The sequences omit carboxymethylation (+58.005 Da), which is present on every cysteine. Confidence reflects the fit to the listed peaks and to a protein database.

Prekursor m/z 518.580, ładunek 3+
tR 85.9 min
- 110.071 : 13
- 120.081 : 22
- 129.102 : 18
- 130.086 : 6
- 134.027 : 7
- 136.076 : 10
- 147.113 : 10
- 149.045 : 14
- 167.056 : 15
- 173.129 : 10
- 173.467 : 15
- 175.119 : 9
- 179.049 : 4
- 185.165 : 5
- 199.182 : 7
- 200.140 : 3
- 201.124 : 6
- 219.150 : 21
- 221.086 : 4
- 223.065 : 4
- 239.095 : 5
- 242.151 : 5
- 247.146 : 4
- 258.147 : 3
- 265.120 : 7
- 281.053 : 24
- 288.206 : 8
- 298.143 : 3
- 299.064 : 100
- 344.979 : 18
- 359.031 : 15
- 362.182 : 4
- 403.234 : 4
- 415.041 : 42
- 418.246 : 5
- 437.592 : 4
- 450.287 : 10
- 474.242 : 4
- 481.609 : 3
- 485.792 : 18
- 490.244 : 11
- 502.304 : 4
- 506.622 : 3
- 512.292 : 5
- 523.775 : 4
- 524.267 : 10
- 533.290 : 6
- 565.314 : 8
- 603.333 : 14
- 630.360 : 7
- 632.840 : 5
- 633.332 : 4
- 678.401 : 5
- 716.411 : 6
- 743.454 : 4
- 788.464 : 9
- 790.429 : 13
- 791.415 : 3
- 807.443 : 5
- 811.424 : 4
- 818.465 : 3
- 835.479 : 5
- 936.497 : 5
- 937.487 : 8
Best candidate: CQSLQEELDFRK
Probability: 99%
Molecular formula: C65H104N18O24S; Monoisotopic mass: 1552.7192 Da; Share of listed intensity explained: 18%; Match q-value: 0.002; From protein: Lamin-B2 (LMNB2, Q03252); Protein positions: 212-223; Measured neutral mass: 1552.718 Da; Stretches of unproven order: C1-Q2, S3-Q5, F10-R11
Marked peaks: {"147.113": "y1", "450.287": "y3", "565.314": "y4", "678.401": "y5", "807.443": "y6", "936.497": "y7", "632.840": "y10^2", "129.102": "y1-18", "130.086": "y1-17", "523.775": "y8-18^2", "524.267": "y8-17^2", "134.027": "a1", "120.081": "imm(F)"}

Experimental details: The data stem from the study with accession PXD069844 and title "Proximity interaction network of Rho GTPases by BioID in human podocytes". The sample comes from Homo sapiens. Sample details: material: immortalized podocytes, streptavidin pulldown; treatment: BioID bait Cdc42; genotype: wild type. The proteins were cleaved with trypsin. Spectrometer: Orbitrap Fusion.